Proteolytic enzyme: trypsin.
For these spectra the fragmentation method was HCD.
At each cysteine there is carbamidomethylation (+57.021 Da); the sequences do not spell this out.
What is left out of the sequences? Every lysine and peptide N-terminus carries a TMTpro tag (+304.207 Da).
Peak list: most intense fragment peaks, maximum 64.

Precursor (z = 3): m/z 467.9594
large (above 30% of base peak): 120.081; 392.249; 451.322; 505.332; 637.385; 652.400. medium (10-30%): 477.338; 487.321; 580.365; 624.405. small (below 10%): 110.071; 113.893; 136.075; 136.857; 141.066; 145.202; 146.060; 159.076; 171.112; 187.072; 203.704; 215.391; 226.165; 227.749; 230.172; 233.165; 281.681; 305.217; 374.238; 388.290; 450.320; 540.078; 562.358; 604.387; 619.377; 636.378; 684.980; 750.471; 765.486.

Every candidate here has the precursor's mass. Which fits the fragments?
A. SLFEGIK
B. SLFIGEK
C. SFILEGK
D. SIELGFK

Answer B: SLFIGEK.

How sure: very high
Peak labels: 652.400 (b3); 505.332 (b2); 120.081 (imm F); 637.385 (y3); 451.322 (y1); 392.249 (b1); 624.405 (a3); 580.365 (y2); 487.321 (b2-H2O); 477.338 (a2); 305.217 (cleaved tag); 159.076 (int(GE-CO)); 187.072 (int(GE)); 281.681 (y2-H2O++); 750.471 (y4); 171.112 (int(IG)); 226.165 (y1++); 765.486 (b4); 619.377 (y3-H2O); 562.358 (y2-H2O)